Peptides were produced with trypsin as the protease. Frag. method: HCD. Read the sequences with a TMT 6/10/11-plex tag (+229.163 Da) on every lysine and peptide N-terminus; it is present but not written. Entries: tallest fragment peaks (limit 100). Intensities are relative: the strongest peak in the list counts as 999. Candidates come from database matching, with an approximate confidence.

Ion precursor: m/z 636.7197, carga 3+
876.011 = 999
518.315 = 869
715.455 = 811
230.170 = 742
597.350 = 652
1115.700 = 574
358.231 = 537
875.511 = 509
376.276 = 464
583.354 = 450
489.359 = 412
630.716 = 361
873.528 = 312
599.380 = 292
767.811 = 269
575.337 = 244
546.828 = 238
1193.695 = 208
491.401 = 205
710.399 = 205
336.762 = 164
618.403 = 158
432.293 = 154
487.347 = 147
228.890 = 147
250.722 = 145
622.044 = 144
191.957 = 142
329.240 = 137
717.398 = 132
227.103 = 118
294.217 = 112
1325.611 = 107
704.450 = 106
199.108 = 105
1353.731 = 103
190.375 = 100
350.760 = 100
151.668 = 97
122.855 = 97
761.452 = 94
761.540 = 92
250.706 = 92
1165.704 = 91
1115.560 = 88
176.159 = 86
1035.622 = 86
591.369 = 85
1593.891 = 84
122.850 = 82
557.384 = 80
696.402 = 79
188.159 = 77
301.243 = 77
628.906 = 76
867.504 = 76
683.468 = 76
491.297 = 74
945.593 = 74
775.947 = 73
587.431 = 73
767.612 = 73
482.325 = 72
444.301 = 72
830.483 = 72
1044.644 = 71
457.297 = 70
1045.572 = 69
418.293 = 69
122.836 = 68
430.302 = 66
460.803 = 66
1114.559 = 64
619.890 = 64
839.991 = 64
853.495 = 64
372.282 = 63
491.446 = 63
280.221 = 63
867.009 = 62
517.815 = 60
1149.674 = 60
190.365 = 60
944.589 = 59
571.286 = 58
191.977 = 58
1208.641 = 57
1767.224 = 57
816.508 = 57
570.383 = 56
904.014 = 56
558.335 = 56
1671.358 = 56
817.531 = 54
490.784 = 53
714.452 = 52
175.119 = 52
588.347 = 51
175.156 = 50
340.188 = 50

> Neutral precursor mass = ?
1907.137 Da, obtained as 3 × (m/z − 1.00728).

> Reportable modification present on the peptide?
No reportable modification.

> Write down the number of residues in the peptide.
Number of residues: 11.

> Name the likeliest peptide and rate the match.
KIYGDGTPELK
ID confidence: confident

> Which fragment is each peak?
518.315 is b5++; 715.455 is y4; 230.170 is whole tag; 597.350 is b7++; 358.231 is y4++; 376.276 is y1; 489.359 is y2; 630.716 is p-H2O+++; 873.528 is y6; 546.828 is b6++; 1193.695 is b7; 710.399 is b9++; 618.403 is y3; 432.293 is b3++; 294.217 is b1++; 350.760 is b2++; 1165.704 is a7; 1035.622 is b5; 587.431 is b1; 1045.572 is y8; 460.803 is b4++; 1208.641 is y9; 816.508 is y5; 588.347 is b7-H2O++; 340.188 is PEL internal

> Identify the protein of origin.
PTS fructose transporter subunit IID (CYJ91_11240, A0AAP8LV80), residues 51 to 61 (shared; other genes: 2).